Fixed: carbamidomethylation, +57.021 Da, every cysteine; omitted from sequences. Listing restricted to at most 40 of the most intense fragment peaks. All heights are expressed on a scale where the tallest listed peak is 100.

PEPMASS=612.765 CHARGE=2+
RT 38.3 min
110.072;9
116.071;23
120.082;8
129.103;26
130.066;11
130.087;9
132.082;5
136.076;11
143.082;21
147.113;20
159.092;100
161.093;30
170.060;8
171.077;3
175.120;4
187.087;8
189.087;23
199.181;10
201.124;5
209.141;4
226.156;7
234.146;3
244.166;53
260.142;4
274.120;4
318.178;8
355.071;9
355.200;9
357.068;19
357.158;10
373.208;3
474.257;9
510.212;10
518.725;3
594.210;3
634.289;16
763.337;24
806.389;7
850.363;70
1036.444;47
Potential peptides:
  STWSECTEPK (confidence 0.99)
Mods: only the fixed ones | Chemical formula: C51H77N13O20S | Matched intensity: 73% | Bonds covered: 8 of 9 | Source protein: Transmembrane 4 L6 family member 1 (TM4SF1, P30408) | Residues: 144-153 | Measured neutral mass: 1223.515 Da | Residues the ladder does not order: S1-T2
Ion assignments: y1-H2O 129.10; y1-NH3 130.09; y1 147.11; immonium W 159.09; a2 161.09; b2-H2O 171.08; b2 189.09; y2-H2O 226.16; y2 244.17; WS internal 274.12; y3-H2O 355.20; b3-H2O 357.16; y3 373.21; y4 474.26; y8-NH3²⁺ 510.21; y8²⁺ 518.73; y5 634.29; y6 763.34; y7 850.36; y8 1036.44

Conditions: The sample derives from Homo sapiens. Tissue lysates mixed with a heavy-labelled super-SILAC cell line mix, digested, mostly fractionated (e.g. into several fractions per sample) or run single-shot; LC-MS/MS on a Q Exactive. The sample: material: cell line. Fragmentation used: HCD.